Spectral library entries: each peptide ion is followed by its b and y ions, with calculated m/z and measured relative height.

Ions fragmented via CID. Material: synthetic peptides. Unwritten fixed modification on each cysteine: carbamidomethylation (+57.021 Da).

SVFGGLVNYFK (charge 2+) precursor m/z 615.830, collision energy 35
187.108: 34 b2
294.181: 36 y2
334.176: 37 b3
335.682: 1 y5++
391.198: 19 b4
392.224: 3 y6++
420.734: 5 y7++
448.219: 9 b5
449.245: 2 y8++
457.245: 36 y3
522.779: 999 y9++
561.303: 42 b6
571.287: 138 y4
572.313: 50 y10++
660.372: 40 b7
670.356: 156 y5
774.414: 14 b8
783.440: 36 y6
840.461: 104 y7
897.483: 200 y8
937.478: 31 b9
1044.551: 368 y9
1084.546: 27 b10

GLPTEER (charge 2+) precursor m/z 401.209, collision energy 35
171.113: 63 b2
175.119: 13 y1
268.166: 4 b3
304.162: 11 y2
316.156: 999 y5++
369.213: 6 b4
372.698: 3 y6++
433.204: 10 y3
498.256: 6 b5
534.252: 13 y4
627.298: 4 b6
631.305: 244 y5
744.389: 1 y6

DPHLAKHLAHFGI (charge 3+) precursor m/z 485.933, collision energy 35
175.577: 2 b3++
189.123: 59 y2
213.087: 27 b2
232.119: 3 b4++
237.129: 2 y4++
267.637: 5 b5++
329.190: 21 y6++
336.192: 180 y3
350.146: 67 b3
397.719: 999 y7++
400.214: 149 b7++
456.756: 79 b8++
461.767: 96 y8++
463.230: 116 b4
473.251: 90 y4
492.275: 7 b9++
497.285: 122 y9++
534.267: 68 b5
544.288: 164 y5
553.827: 518 y10++
560.804: 188 b10++
622.357: 227 y11++
634.338: 136 b11++
657.372: 222 y6
662.362: 250 b6
662.849: 281 b12++
670.883: 34 y12++
794.431: 79 y7
799.421: 14 b7
912.505: 1 b8
922.526: 2 y8
983.542: 1 b9
993.563: 5 y9

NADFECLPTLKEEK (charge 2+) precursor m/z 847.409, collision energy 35
276.155: 92 y2
301.114: 83 b3
405.198: 127 y3
422.742: 11 y7++
448.183: 72 b4
479.284: 6 y8++
533.293: 286 y4
559.300: 94 y9++
577.225: 155 b5
623.821: 57 y10++
645.313: 38 b11++
646.377: 215 y5
697.355: 999 y11++
737.256: 144 b6
747.425: 115 y6
754.869: 799 y12++
774.356: 25 b13++
790.387: 240 y13++
844.477: 4 y7
850.340: 31 b7
947.393: 14 b8
957.562: 538 y8
1048.440: 31 b9
1117.592: 841 y9
1161.525: 114 b10
1246.635: 481 y10
1289.620: 29 b11
1393.703: 216 y11
1418.662: 264 b12
1508.730: 105 y12
1547.705: 164 b13